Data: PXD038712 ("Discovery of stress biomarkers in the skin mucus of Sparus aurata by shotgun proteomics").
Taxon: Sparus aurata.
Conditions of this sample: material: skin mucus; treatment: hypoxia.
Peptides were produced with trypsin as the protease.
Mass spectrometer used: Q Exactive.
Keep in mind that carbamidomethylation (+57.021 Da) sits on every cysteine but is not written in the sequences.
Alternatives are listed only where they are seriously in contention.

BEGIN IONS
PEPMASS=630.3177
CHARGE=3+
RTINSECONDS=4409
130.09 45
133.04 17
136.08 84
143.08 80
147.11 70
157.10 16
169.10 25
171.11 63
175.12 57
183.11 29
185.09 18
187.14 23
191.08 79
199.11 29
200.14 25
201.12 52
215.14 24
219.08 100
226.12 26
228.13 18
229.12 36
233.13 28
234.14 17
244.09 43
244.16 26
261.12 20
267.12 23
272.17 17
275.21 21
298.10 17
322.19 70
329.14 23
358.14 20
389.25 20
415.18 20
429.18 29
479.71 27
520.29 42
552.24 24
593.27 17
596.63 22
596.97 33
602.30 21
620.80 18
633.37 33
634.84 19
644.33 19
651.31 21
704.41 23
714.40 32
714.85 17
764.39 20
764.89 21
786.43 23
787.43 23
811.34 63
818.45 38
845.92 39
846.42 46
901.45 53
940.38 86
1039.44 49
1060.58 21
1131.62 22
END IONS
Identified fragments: y1 at 147.11; y2 at 275.21; y3 at 389.25; y4 at 520.29; y5 at 633.37; y6 at 704.41; y7 at 818.45; y9 at 1060.58; y10 at 1131.62; y11^2+ at 634.84; y12^2+ at 714.85; y13^2+ at 764.39; y14^2+ at 845.92; y15^3+ at 596.63; b2 at 199.11; b7^2+ at 415.18; b8^2+ at 479.71; b10^2+ at 593.27; y1-NH3 at 130.09; a2 at 171.11; imm. C(cam) at 133.04; imm. Y at 136.08; y15^3+ 13C at 596.97; y13^2+ 13C at 764.89; y14^2+ 13C at 846.42
Best match: TPYVCHAELNAIMNKK - confident, 99%
PTMs: only the fixed ones; Matched intensity: 37%; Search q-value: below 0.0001